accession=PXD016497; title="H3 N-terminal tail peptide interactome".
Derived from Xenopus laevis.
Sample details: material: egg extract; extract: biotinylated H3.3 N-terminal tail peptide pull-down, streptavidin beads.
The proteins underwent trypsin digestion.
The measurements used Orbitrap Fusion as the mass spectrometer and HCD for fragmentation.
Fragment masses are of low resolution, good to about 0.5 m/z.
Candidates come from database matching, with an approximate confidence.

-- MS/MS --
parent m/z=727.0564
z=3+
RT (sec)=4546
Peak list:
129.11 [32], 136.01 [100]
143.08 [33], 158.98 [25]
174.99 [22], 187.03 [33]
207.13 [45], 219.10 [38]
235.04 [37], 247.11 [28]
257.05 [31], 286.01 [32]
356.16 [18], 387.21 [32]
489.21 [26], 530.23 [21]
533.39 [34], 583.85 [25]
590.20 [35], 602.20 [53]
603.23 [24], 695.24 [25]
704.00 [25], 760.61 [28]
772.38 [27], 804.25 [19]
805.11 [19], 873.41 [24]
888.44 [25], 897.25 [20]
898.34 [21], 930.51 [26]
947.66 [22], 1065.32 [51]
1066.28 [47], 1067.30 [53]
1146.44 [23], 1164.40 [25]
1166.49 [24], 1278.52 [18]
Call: AYAQILLQNYNDAVLDAKR
Posterior probability: 99%
PTMs: none
Molecular formula: C97H155N27O30
Precursor mass error: +1.9 ppm
Intensity explained: 47%
Bond coverage: 10 of 18
Observed mass: 2178.147 Da
Assignments: 174.99 = y1 +R | 489.21 = y4 +DAK | 602.20 = y5 +L | 772.38 = y7 +AV | 1164.40 = y10 +YND | 1278.52 = y11 +N | 704.00 = y12(2+) +Q | 760.61 = y13(2+) +L | 235.04 = b2 +AY | 590.20 = b10(2+) | 356.16 = y3-H2O | 1146.44 = y10-H2O | 530.23 = b5-NH3 | 207.13 = a2 | 387.21 = b7(2+) or y7(2+) | 873.41 = y15(2+) or a8 | 136.01 = immonium Y | 603.23 = y5 iso1